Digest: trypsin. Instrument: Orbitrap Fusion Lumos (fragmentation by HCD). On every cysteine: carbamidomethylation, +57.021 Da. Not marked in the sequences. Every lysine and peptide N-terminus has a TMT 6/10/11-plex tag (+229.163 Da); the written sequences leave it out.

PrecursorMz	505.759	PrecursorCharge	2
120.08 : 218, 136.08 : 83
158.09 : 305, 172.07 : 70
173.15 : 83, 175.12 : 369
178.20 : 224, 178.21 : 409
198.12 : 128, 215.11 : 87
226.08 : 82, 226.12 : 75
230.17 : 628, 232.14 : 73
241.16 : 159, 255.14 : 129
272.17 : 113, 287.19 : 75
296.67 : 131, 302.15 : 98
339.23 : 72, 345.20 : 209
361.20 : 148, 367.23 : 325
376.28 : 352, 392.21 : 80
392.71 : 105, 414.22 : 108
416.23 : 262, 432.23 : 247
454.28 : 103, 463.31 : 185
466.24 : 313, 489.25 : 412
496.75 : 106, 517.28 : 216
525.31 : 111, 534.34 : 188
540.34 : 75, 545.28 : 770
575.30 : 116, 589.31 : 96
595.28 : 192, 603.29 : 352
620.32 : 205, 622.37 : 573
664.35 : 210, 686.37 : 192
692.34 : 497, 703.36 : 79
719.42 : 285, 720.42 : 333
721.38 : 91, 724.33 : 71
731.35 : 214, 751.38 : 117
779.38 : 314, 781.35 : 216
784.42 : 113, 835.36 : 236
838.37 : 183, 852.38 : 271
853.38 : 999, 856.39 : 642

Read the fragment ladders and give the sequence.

The precursor is at m/z 505.759, its charge is 2+, and its neutral mass is 1009.503 Da.

The y series is read from the C-terminus and starts from water plus a proton (19.018):
y1 175.12: +156.10 = R
y2 232.14: +57.02 = G
y4 466.24: +234.10 = a gap that may be A + Y, or F + S, or H + P (this step gives no order)
y5 595.28: +129.04 = E
y6 724.33: +129.05 = E
Spacing between the final y ion and MH+: 286.18 = G with the terminal +229.16

Series: b; read from: N-terminus; start: a proton (1.007):
b1 287.19: +286.18 = G with the terminal +229.16
b2 416.23: +129.04 = E
b3 545.28: +129.05 = E
b4 692.34: +147.06 = F
b5 779.38: +87.04 = S
Delta (MH+ - H2O - last b): 213.12 = a gap that may be G + R, or N + V (this step gives no order)

GEEFSGR is the matched peptide, and its calculated mass is 1009.503 Da.

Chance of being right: 99%
Annotated peaks: 120.08 -> F immonium; 158.09 -> y1-NH3; 175.12 -> y1; 215.11 -> y2-NH3; 230.17 -> tag ion; 232.14 -> y2; 287.19 -> b1; 302.15 -> y3-NH3; 416.23 -> b2; 466.24 -> y4; 496.75 -> precursor-H2O^2; 517.28 -> a3; 545.28 -> b3; 595.28 -> y5; 664.35 -> a4; 692.34 -> b4; 724.33 -> y6; 751.38 -> a5; 779.38 -> b5
Probable second peptide in the scan: DSGNQPPAM[+15.9949]VPR, 3+, precursor 505.26. Ions: 272.17 -> y2; 432.23 -> b2; 489.25 -> b3; 589.31 -> y5; 603.29 -> b4; 686.37 -> y6; 731.35 -> b5